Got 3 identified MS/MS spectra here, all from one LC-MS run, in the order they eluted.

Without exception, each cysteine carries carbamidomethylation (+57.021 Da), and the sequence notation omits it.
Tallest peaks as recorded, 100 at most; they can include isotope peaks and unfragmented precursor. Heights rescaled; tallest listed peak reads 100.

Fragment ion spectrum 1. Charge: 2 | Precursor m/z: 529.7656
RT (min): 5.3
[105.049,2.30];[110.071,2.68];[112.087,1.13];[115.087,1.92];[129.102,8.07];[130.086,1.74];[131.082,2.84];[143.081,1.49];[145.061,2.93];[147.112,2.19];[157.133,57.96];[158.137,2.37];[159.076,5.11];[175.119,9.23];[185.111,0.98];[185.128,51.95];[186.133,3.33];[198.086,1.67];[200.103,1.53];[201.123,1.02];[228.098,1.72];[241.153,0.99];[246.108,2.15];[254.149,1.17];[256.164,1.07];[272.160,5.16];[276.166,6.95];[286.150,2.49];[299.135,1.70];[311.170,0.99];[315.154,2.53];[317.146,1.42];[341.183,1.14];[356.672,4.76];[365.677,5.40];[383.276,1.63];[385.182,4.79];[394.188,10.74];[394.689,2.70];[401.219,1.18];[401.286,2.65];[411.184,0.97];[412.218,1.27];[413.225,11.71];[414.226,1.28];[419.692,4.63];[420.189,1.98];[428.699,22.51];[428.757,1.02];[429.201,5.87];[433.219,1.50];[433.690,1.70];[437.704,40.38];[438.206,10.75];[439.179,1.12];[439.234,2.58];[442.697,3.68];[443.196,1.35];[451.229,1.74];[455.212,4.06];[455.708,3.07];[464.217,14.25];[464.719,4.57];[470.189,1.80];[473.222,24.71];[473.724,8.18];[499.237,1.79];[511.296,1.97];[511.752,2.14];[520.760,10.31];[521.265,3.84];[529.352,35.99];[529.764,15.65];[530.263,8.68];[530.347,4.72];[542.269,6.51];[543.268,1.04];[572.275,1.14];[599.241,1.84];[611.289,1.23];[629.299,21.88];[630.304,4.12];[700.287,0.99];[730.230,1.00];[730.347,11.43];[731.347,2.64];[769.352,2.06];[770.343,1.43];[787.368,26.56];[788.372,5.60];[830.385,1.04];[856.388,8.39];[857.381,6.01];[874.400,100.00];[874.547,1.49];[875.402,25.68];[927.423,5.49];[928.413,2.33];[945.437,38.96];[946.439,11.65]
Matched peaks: 175.119 is y1 +R; 276.166 is y2 +T; 413.225 is y3 +H; 542.269 is y4 +E; 629.299 is y5 +S; 315.154 is y5²⁺; 730.347 is y6 +T; 365.677 is y6²⁺; 787.368 is y7 +G; 394.188 is y7²⁺; 874.400 is y8 +S; 437.704 is y8²⁺; 945.437 is y9 +A; 473.222 is y9²⁺; 185.128 is b2 +IA; 272.160 is b3 +S; 611.289 is y5-H2O; 356.672 is y6-H2O²⁺; 769.352 is y7-H2O; 770.343 is y7-NH3; 385.182 is y7-H2O²⁺; 856.388 is y8-H2O; 428.699 is y8-H2O²⁺; 927.423 is y9-H2O; 928.413 is y9-NH3; 464.217 is y9-H2O²⁺; 254.149 is b3-H2O; 311.170 is b4-H2O; 412.218 is b5-H2O; 157.133 is a2; 520.760 is parent-H2O²⁺; 529.764 is parent²⁺; 131.082 is internal-AS-CO; 145.061 is internal-SG; 159.076 is internal-AS; 228.098 is internal-SGT-H2O; 246.108 is internal-SGT; 317.146 is internal-ASGT; 110.071 is imm. H; 112.087 is imm. R-NH3; 158.137 is a2 13C; 186.133 is b2 13C; 394.689 is y7²⁺ 13C; 414.226 is y3 13C; 429.201 is y8-H2O²⁺ 13C; 438.206 is y8²⁺ 13C; 464.719 is y9-H2O²⁺ 13C; 473.724 is y9²⁺ 13C; 521.265 is parent-H2O²⁺ 13C; 530.263 is parent²⁺ 13C; 543.268 is y4 13C; 630.304 is y5 13C; 731.347 is y6 13C; 788.372 is y7 13C; 875.402 is y8 13C; 946.439 is y9 13C
Peptide: IASGTSEHTR - almost certain, 99%
Bond coverage: 9 of 9; Precursor neutral mass: 1057.517 Da

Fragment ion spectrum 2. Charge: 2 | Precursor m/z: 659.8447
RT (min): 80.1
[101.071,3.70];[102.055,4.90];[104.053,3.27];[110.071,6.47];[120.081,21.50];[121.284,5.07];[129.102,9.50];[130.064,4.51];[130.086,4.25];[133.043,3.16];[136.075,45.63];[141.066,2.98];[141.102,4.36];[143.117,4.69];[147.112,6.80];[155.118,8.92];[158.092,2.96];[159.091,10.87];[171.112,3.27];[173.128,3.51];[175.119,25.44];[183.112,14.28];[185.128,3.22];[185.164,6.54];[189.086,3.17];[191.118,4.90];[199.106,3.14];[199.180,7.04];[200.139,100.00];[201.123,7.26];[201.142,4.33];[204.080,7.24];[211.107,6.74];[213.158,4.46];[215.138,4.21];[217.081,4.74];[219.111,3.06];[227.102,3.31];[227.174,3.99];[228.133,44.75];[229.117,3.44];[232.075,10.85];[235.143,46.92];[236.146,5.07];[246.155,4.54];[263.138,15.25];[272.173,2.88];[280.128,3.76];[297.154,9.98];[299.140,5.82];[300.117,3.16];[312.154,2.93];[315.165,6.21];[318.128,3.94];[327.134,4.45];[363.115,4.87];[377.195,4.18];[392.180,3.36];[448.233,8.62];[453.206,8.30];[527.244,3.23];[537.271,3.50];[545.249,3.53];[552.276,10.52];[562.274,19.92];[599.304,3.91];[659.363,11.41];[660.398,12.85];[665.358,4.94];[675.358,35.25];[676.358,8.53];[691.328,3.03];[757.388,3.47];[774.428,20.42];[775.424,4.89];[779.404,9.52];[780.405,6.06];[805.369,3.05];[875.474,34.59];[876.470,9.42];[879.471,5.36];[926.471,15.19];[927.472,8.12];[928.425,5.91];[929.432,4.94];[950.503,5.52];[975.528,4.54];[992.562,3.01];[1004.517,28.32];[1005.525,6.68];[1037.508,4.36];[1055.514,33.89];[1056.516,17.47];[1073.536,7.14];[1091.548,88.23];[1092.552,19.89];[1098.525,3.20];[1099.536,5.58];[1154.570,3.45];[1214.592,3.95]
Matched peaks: 175.119 is y1 +R; 246.155 is y2 +A; 377.195 is y3 +M; 448.233 is y4 +A; 562.274 is y5 +N; 675.358 is y6 +L; 774.428 is y7 +V; 875.474 is y8 +T; 1004.517 is y9 +Q[+0.9840]; 1091.548 is y10 +S; 228.133 is b2 +NL; 315.165 is b3 +S; 158.092 is y1-NH3; 537.271 is y10-H2O²⁺; 211.107 is b2-NH3; 297.154 is b3-H2O; 527.244 is b5-H2O; 1055.514 is b10-H2O; 200.139 is a2; 173.128 is internal-LS-CO; 183.112 is internal-LS-H2O; 185.164 is internal-VL-CO; 189.086 is internal-SQ[+0.9840]-CO; 201.123 is internal-LS; 213.158 is internal-VL; 217.081 is internal-SQ[+0.9840]; 300.117 is internal-SQ[+0.9840]T-H2O; 318.128 is internal-SQ[+0.9840]T; 104.053 is imm. M; 201.142 is a2 13C; 676.358 is y6 13C; 775.424 is y7 13C; 876.470 is y8 13C; 1005.525 is y9 13C; 1056.516 is b10-H2O 13C; 1092.552 is y10 13C
Peptide: NLSQ[+0.9840]TVLNAMAR - almost certain, 99%
Bond coverage: 10 of 11; Precursor neutral mass: 1317.675 Da

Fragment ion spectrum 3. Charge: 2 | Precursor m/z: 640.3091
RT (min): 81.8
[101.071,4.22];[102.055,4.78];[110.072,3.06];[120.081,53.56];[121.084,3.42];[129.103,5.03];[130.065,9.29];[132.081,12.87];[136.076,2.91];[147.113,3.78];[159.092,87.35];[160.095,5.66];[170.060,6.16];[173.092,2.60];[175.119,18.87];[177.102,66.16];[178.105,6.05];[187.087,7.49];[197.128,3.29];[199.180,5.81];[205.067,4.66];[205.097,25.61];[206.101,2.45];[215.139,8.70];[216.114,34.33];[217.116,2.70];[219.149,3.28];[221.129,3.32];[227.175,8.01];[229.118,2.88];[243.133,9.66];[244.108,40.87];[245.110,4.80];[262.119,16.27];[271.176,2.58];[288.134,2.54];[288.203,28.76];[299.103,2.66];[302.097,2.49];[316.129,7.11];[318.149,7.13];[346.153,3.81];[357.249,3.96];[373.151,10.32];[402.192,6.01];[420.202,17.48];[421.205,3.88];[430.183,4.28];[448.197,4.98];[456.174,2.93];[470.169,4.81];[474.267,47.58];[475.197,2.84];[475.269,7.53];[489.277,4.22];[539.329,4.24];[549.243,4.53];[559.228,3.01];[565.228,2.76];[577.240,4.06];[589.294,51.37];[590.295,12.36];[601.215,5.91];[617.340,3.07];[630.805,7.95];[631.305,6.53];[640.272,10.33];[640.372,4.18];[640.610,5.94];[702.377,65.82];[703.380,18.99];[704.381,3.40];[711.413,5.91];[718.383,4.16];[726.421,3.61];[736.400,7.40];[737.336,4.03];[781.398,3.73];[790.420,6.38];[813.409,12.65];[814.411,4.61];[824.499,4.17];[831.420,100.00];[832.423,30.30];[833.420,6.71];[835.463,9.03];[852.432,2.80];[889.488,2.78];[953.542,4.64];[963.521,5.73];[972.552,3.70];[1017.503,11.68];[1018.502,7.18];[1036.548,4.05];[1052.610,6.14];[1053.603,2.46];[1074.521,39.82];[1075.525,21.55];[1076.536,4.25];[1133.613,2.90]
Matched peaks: 175.119 is y1 +R; 288.203 is y2 +I; 474.267 is y4 +GE; 589.294 is y5 +D; 702.377 is y6 +I; 831.420 is y7 +E; 1017.503 is y8 +W; 1074.521 is y9 +G; 205.097 is b2 +GF; 262.119 is b3 +G; 448.197 is b4 +W; 577.240 is b5 +E; 271.176 is y2-NH3; 813.409 is y7-H2O; 187.087 is b2-H2O; 244.108 is b3-H2O; 430.183 is b4-H2O; 559.228 is b5-H2O; 177.102 is a2; 420.202 is a4; 549.243 is a5; 630.805 is parent-H2O²⁺; 215.139 is internal-EI-CO; 229.118 is internal-ID; 243.133 is internal-EI; 288.134 is internal-WE-CO; 302.097 is internal-DGE; 316.129 is internal-WE; 373.151 is internal-GWE; 102.055 is imm. E; 120.081 is imm. F; 159.092 is imm. W; 121.084 is imm. F 13C; 160.095 is imm. W 13C; 178.105 is a2 13C; 206.101 is b2 13C; 245.110 is b3-H2O 13C; 421.205 is a4 13C; 475.269 is y4 13C; 590.295 is y5 13C; 631.305 is parent-H2O²⁺ 13C; 703.380 is y6 13C; 704.381 is y6 13C2; 814.411 is y7-H2O 13C; 832.423 is y7 13C; 833.420 is y7 13C2; 1018.502 is y8 13C; 1075.525 is y9 13C; 1076.536 is y9 13C2
Peptide: GFGWEIDGEIR as its M+1 isotope - almost certain, 99%
Bond coverage: 8 of 10; Precursor neutral mass: 1278.604 Da (M+1 peak)

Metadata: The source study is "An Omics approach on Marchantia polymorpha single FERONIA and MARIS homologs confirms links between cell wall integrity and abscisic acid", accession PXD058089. Derived from Marchantia polymorpha. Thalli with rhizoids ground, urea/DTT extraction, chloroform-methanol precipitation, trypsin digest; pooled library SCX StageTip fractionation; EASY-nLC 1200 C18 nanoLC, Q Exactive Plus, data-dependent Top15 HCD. Sample details: run type: fraction series; material: thallus with rhizoids; pooled conditions: Tak-1, Tak-2, Mpfer-1, Mpmri-1; extract: strong cation exchange fractionation; fraction: SCX fraction 8. Digestion: trypsin. Instrument: Q Exactive Plus, HCD.